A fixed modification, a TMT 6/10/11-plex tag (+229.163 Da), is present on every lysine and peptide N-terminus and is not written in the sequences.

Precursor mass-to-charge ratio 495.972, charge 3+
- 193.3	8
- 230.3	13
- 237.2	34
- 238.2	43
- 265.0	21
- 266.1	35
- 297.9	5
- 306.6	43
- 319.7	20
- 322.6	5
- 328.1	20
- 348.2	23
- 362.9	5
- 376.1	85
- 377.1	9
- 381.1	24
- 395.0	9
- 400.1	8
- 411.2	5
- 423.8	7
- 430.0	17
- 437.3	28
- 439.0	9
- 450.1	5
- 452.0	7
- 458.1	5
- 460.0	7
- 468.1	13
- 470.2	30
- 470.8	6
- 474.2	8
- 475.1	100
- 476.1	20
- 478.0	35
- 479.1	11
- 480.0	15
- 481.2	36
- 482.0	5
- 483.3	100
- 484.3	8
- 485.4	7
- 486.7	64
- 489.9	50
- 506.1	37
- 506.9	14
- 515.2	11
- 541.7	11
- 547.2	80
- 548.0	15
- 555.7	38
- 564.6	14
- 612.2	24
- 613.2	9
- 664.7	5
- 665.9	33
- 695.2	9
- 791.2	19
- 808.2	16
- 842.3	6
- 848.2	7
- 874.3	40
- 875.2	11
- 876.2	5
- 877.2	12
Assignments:
| m/z | ion |
|---|---|
| 238.2 | y2(2+) |
| 306.6 | y3(2+) |
| 322.6 | b4(2+) |
| 348.2 | y4(2+) |
| 376.1 | y1 |
| 377.1 | y1 M+1 |
| 400.1 | b2 |
| 458.1 | y2-NH3 |
| 470.2 | y6(2+) |
| 475.1 | y2 |
| 476.1 | y2 M+1 |
| 489.9 | precursor-H2O(3+) |
| 506.1 | b7(2+) |
| 547.2 | b3 |
| 548.0 | b3 M+1 |
| 555.7 | b8(2+) |
| 612.2 | y3 |
| 613.2 | y3 M+1 |
| 695.2 | y4 |
| 791.2 | b5 |
| 842.3 | y5 |
| 874.3 | b6 |
| 875.2 | b6 M+1 |
Top candidate: GLFPFT[-18.0106]HVK, fairly high
Modifications: dehydration on T6
Chemical formula: C68[13C]8H114N14[15N]2O14
Explained intensity: 50%
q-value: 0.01
Source protein: Crk-like protein (CRKL, P46109)
Protein's organism: Homo sapiens
Measured neutral mass: 1484.894 Da

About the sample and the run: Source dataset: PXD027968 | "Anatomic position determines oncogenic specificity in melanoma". organism=Homo sapiens. Sample details: strain: WM3918; material: melanoma cells; genotype: CRKL overexpression; extract: anti-V5 immunoprecipitation; multiplexed groups: V5-tagged CRKL bait (6 replicates) and untagged CRKL control (5 replicates). Digestion enzyme: trypsin. For these measurements the instrument was Orbitrap Fusion Lumos and fragmentation was done by CID. Fragments were measured at unit resolution, so match them within 0.5 m/z.